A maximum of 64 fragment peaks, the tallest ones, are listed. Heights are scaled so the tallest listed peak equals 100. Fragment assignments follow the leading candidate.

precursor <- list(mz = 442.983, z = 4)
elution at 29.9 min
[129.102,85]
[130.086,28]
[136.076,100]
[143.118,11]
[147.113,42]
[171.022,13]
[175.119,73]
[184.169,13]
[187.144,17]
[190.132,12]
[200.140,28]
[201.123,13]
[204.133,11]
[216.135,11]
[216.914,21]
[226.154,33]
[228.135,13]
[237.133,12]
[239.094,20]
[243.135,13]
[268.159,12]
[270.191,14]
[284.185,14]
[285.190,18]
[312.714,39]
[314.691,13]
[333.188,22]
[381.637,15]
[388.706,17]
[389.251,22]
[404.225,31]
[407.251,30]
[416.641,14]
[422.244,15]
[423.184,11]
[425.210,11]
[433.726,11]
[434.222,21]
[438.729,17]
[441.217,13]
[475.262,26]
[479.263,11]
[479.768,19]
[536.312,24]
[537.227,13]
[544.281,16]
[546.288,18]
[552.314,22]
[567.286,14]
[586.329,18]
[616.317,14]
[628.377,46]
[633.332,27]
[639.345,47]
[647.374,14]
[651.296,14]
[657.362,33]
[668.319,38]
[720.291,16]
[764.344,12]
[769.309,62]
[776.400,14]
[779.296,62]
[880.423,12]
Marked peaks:
m/z 136.076: imm Y
m/z 175.119: y1
m/z 204.133: b3(2+)
m/z 268.159: b4(2+)
m/z 270.191: b2
m/z 388.706: y6(2+)
m/z 389.251: y3
m/z 407.251: b3
m/z 438.729: precursor-17(4+)
m/z 544.281: y9-18(2+)
m/z 552.314: y4
m/z 639.345: y5
m/z 776.400: y6
m/z 880.423: b7
Ranking: {"RIHQESELHSYLTR": 0.99}
Modified residues: none | Elemental formula: C76H121N25O24 | Monoisotopic mass: 1767.9016 Da | From protein: E3 ubiquitin-protein ligase CHIP (Stub1, Q9WUD1) | Protein positions: 155-168 | Measured neutral mass: 1767.903 Da

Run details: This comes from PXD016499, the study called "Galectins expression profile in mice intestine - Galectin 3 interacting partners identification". organism=Mus musculus. Experimental condition: strain: C57BL/6; material: jejunum enterocytes. Proteins were cut into peptides with trypsin. Dissociation method: HCD.